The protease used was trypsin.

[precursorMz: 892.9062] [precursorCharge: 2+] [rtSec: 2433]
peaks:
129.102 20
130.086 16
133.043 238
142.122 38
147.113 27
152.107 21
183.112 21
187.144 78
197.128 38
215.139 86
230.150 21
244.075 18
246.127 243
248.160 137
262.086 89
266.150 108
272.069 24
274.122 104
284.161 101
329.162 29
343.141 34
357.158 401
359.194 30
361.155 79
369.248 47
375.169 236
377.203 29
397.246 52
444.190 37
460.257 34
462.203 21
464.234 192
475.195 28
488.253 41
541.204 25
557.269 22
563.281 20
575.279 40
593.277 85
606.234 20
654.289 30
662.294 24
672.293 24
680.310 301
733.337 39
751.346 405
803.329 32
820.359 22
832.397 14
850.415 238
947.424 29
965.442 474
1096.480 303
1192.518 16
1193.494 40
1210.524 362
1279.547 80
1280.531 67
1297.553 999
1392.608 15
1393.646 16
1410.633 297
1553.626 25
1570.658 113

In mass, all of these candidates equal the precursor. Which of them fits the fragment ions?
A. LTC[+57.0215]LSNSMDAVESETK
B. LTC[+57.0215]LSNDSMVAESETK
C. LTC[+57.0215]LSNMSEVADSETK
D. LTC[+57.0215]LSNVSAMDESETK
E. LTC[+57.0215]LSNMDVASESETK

E = LTC[+57.0215]LSNMDVASESETK.

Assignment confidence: 99%
Identified fragments:
y1-H2O 129.10
y1-NH3 130.09
Imm-C(cam) 133.04
y1 147.11
a2 187.14
b2-H2O 197.13
b2 215.14
y2-H2O 230.15
internal-TC[+57.0215]-H2O 244.08
internal-C[+57.0215]L-CO 246.13
y2 248.16
internal-TC[+57.0215] 262.09
internal-C[+57.0215]L 274.12
internal-C[+57.0215]LS-H2O 343.14
b3-H2O 357.16
y3-H2O 359.19
internal-C[+57.0215]LS 361.16
b3 375.17
y3 377.20
a4 460.26
internal-TC[+57.0215]LS 462.20
y4 464.23
internal-C[+57.0215]LSN 475.20
b4 488.25
b5-H2O 557.27
y5 593.28
y6-H2O 662.29
y6 680.31
y7-H2O 733.34
y7 751.35
y8-H2O 832.40
y8 850.42
y9-H2O 947.42
y9 965.44
y10 1096.48
y11-NH3 1193.49
y11 1210.52
y12-H2O 1279.55
y12-NH3 1280.53
y12 1297.55
y13 1410.63
y14 1570.66